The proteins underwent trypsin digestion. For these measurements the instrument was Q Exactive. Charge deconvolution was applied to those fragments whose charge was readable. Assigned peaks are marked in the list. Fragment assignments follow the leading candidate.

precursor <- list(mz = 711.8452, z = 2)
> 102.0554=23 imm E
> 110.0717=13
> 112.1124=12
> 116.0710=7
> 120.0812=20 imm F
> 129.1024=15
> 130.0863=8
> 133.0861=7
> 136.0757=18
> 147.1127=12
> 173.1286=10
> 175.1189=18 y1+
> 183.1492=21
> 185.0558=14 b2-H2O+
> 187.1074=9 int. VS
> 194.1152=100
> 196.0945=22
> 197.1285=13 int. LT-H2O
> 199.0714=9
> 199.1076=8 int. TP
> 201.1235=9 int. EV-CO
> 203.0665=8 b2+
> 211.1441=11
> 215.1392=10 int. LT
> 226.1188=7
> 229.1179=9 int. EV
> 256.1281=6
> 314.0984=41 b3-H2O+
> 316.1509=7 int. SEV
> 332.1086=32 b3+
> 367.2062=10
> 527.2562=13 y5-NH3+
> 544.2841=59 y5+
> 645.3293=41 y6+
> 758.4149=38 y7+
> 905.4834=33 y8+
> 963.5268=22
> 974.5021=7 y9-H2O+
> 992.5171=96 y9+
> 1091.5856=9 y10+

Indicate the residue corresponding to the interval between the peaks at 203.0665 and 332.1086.
The spacing comes out at 129.0421. That corresponds to glutamate (E), residue mass 129.0426.

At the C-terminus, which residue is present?
Arginine, R.

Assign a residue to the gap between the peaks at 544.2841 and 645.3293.
They sit 101.0452 apart, and that matches threonine (T) (residue mass 101.0477).

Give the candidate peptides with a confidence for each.
DSEVSFLTPSGQR
Probability: 0.99

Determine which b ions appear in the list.
b2 and b3.

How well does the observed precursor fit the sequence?
The calculated m/z equals 711.8466; accordingly, the error equals -2.0 ppm.

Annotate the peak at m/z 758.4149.
At m/z 758.4149 the ion is y7+, which denotes the last 7 residues (LTPSGQR), charge 1+.